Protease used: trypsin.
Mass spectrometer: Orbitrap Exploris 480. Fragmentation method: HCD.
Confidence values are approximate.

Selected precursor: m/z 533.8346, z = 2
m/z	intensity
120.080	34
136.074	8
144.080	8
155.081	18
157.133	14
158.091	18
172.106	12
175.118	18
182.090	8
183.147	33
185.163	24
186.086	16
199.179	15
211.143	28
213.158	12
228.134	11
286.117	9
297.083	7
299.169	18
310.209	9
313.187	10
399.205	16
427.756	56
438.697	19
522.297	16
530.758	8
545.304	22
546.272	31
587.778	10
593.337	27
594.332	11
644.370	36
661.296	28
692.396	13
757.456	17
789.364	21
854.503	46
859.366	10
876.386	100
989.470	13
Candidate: VLPLVEAVAR (firm)
Molecular formula: C49H87N13O13
Mass error: +0.0 ppm
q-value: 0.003
Annotated peaks:
- 158.091: y1-NH3
- 175.118: y1
- 185.163: a2
- 213.158: b2
- 310.209: b3
- 427.756: y8++
- 545.304: y5
- 644.370: y6
- 757.456: y7
- 854.503: y8
Probably co-isolated: QALINAISQDFSHR (3+, m/z 533.95): b3 313.187, y3 399.205, y4 546.272, y6 789.364, y7 876.386, y8 989.470